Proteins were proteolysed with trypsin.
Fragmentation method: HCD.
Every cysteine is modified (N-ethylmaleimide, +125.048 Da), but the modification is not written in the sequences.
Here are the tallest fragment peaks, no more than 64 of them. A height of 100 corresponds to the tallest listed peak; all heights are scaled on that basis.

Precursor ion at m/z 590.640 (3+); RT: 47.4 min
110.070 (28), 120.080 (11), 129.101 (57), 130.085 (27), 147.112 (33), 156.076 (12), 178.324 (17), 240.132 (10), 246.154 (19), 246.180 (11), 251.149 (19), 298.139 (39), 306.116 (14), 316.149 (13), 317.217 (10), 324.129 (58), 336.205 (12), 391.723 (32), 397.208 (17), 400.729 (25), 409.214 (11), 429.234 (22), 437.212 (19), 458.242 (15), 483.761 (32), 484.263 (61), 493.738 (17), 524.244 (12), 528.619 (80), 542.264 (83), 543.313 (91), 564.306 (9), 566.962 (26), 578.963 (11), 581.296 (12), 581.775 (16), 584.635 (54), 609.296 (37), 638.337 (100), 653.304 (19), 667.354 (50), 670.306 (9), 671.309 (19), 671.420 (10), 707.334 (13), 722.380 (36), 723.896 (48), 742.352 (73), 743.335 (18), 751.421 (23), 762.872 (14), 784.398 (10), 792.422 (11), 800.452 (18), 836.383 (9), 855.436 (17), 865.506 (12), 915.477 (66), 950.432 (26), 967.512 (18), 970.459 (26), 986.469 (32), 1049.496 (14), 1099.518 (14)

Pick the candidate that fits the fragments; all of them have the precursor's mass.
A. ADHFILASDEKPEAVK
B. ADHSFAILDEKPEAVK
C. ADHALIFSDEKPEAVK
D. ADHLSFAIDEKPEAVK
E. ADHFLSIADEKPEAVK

Select D (ADHLSFAIDEKPEAVK). Totals of matched b and y ions: 17 for A, 18 for B, 17 for C, 21 for D and 19 for E.

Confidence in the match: 0.99
Peaks accounted for:
y1: 147.112
y2: 246.180
y3: 317.217
y5: 543.313
y6++: 336.205
y7: 800.452
y7++: 400.729
y8: 915.477
y8++: 458.242
y12++: 667.354
y13++: 723.896
y14++: 792.422
y14+++: 528.619
y15+++: 566.962
b3: 324.129
b4: 437.212
b5: 524.244
b6: 671.309
b7: 742.352
b8: 855.436
b9: 970.459
b10: 1099.518
b14++: 762.872
y1-H2O: 129.101
y1-NH3: 130.085
y4-NH3: 429.234
y7-H2O++: 391.723
b3-H2O: 306.116
b6-H2O: 653.304
precursor-H2O+++: 584.635
internal HL: 251.149
internal PEA: 298.139
internal PEAV: 397.208
immonium H: 110.070
immonium F: 120.080
Another precursor seems to contribute: ALAHQGEENVLFTDAR, 3+, precursor 590.96. Ions: y2 246.154, y5 609.296, y6 722.380, b8 836.383, b9 950.432, b10 1049.496